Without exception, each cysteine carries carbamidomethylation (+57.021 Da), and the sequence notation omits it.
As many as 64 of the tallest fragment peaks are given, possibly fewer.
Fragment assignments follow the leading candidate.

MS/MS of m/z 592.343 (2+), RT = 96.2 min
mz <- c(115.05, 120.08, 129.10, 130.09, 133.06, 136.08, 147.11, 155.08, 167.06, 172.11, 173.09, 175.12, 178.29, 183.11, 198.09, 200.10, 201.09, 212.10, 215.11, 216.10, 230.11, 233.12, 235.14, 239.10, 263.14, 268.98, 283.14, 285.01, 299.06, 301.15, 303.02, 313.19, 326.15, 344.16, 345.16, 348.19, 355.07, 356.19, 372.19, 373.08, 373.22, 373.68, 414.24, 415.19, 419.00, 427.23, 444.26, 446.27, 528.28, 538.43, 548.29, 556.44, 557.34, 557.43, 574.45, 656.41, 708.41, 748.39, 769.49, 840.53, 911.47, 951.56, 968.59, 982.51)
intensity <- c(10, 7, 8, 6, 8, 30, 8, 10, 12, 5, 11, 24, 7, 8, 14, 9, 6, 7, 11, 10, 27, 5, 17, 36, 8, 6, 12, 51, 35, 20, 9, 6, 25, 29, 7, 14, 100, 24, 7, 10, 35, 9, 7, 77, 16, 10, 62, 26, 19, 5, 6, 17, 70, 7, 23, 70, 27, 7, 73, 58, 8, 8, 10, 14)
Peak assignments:
115.05,b(1)
172.11,internal QA-CO
175.12,y(1)
198.09,b(2)-H2O
200.10,internal QA
212.10,internal TQ-H2O
216.10,b(2)
230.11,internal TQ
283.14,internal TQA-H2O
301.15,internal TQA
313.19,internal QAL
326.15,b(3)-H2O
344.16,b(3)
356.19,y(3)-NH3
373.22,y(3)
414.24,internal TQAL
415.19,b(4)
427.23,y(4)-NH3
444.26,y(4)
528.28,b(5)
557.34,y(5)
656.41,y(6)
769.49,y(7)
840.53,y(8)
951.56,y(9)-NH3
968.59,y(9)
Best candidate: (carb)-ATQALVLAPTR [0.90]
Monoisotopic mass: 1182.6721 Da
Intensity explained: 54%
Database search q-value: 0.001
Protein's organism: Homo sapiens
Observed mass: 1182.671 Da
Order not shown by the fragments: P9-T10

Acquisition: Sample organism: Homo sapiens. Experimental condition: strain: OSU-CLL; material: cells; treatment: alkyne-tagged analog 19; time: 2 h; extract: click-chemistry biotin azide streptavidin pull-down, tryptic digest. The protein sample was treated with trypsin for digestion. Instrument: Orbitrap Fusion Lumos, HCD.